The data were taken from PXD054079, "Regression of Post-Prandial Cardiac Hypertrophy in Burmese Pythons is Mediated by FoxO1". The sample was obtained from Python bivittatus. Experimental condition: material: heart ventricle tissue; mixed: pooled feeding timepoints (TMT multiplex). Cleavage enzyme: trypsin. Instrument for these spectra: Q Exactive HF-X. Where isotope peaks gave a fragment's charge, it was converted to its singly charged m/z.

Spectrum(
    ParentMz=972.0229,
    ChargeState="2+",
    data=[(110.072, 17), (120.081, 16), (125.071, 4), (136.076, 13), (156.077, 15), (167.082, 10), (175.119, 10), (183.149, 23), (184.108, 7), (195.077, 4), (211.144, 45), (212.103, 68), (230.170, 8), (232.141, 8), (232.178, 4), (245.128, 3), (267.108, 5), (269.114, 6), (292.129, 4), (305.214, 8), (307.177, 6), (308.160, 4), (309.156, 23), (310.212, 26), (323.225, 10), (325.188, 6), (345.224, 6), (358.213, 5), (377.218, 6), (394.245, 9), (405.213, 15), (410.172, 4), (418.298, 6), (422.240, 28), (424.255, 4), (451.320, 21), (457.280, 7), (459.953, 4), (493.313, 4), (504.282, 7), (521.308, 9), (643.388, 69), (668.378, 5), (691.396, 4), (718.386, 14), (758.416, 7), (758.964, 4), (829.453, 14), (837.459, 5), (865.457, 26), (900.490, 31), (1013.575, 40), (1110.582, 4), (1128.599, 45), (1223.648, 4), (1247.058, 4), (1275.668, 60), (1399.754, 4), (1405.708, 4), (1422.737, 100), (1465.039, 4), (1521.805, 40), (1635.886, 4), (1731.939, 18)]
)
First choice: PNPLVFFDIAADGQLLGR (98%)
Elemental formula: C90H139N23O25; Calculated mass: 1942.0312 Da; Intensity explained: 77%; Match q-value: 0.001; Organism: Python bivittatus; Observed mass: 1942.031 Da; Order not fixed by the main ion series: P1-N2, G13-L15
Labelled peaks: 120.081 = immonium F, 175.119 = y1, 183.149 = internal PL-CO, 184.108 = a2, 195.077 = b2-NH3, 211.144 = internal PL, 212.103 = b2, 232.141 = y2, 292.129 = b3-NH3, 309.156 = b3, 310.212 = internal PLV, 325.188 = internal NPL, 345.224 = y3, 394.245 = a4, 405.213 = b4-NH3, 410.172 = internal FFD, 422.240 = b4, 424.255 = internal NPLV, 457.280 = internal PLVF, 493.313 = a5, 504.282 = b5-NH3, 521.308 = b5, 643.388 = y6, 668.378 = b6, 758.416 = y7, 829.453 = y8, 900.490 = y9, 1013.575 = y10, 1110.582 = y11-H2O, 1128.599 = y11, 1275.668 = y12, 1405.708 = y13-NH3, 1422.737 = y13, 1521.805 = y14, 1731.939 = y16